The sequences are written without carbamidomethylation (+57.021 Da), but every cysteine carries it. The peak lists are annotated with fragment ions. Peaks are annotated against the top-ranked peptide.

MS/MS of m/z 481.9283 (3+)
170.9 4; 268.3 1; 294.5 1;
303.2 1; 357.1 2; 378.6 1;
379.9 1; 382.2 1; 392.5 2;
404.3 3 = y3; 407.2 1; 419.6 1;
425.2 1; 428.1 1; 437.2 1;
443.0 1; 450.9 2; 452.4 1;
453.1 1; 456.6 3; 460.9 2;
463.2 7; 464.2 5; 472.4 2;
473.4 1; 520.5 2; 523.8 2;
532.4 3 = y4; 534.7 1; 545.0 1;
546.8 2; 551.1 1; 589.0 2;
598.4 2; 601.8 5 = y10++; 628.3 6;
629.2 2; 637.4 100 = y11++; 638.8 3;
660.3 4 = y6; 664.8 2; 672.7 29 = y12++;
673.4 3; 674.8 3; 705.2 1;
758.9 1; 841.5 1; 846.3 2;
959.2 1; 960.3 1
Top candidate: VAADKLWGAQTQR (very strong)
PTMs: none
Theoretical neutral mass: 1442.7630 Da
Mass error: +0.0 ppm
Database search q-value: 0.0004
From protein: Fumarate hydratase class II (fumC, A0A2T5I976)

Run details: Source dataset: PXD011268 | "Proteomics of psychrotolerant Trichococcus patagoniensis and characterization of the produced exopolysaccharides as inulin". The sample originates from Trichococcus patagoniensis. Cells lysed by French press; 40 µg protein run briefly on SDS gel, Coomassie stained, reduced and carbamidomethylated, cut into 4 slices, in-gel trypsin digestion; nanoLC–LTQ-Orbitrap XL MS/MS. Experimental condition: strain: DSM 18806T; material: cells; treatment: growth at 30 °C; extract: French press lysate, in-gel tryptic digest; fraction: gel slice b. The proteins underwent trypsin digestion. Fragmentation mode: CID. The fragment scans are low resolution (about ±0.5 m/z).